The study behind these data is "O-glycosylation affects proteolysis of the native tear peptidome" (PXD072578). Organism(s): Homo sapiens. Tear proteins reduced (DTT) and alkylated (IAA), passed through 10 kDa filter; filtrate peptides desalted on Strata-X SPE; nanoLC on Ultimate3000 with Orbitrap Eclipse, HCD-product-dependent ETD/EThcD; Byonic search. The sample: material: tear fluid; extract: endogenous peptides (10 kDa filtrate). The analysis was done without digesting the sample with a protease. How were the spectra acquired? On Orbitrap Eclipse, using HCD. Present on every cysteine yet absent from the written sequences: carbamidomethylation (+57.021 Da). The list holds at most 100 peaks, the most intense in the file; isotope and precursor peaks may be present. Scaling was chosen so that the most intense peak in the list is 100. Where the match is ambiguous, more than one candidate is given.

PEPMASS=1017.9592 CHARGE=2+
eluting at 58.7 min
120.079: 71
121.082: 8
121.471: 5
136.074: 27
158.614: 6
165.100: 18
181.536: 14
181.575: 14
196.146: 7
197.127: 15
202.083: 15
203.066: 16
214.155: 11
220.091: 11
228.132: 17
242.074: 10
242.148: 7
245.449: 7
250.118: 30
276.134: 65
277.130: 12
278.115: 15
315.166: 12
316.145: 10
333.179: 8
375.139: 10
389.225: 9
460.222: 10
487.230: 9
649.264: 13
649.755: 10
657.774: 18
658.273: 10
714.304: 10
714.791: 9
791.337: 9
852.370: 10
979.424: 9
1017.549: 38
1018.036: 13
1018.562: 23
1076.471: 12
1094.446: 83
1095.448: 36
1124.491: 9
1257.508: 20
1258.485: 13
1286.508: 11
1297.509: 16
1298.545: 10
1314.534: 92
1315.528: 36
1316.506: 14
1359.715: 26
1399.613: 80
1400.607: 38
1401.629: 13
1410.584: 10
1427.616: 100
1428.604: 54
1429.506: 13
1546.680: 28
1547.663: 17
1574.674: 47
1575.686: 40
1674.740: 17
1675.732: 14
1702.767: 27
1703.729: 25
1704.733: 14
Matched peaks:
| m/z | ion |
|---|---|
| 220.09 | y(2) +NS |
| 333.18 | y(3) +I |
| 278.12 | b(2) +NY |
| 791.34 | b(7) |
| 979.42 | b(9) +ST |
| 1094.45 | b(10) +D |
| 1257.51 | b(11) +Y |
| 1314.53 | b(12) +G |
| 657.77 | b(12) 2+ |
| 1427.62 | b(13) +I |
| 714.30 | b(13) 2+ |
| 1574.67 | b(14) +F |
| 1702.77 | b(15) +Q |
| 202.08 | y(2)-H2O |
| 203.07 | y(2)-NH3 |
| 315.17 | y(3)-H2O |
| 316.15 | y(3)-NH3 |
| 1297.51 | b(12)-NH3 |
| 649.26 | b(12)-NH3 2+ |
| 1410.58 | b(13)-NH3 |
| 250.12 | a(2) |
| 1399.61 | a(13) |
| 1546.68 | a(14) |
| 1674.74 | a(15) |
| 214.16 | int QI-CO |
| 228.13 | int IN |
| 242.15 | int QI |
| 276.13 | int FQ |
| 120.08 | imm. F |
| 136.07 | imm. Y |
| 121.08 | imm. F 13C |
| 658.27 | b(12) 2+ 13C |
| 1095.45 | b(10) 13C |
| 1315.53 | b(12) 13C |
| 1400.61 | a(13) 13C |
| 1575.69 | b(14) 13C |
| 1675.73 | a(15) 13C |
Peptide call: NYNAGDRSTDYGIFQINS (confidence 99%)
Chemical formula: C87H127N25O32; From protein: Lysozyme C (LYZ, P61626); Location: 62-79; Order not shown by the fragments: N1-Y2, N3-R7, S8-T9, N17-S18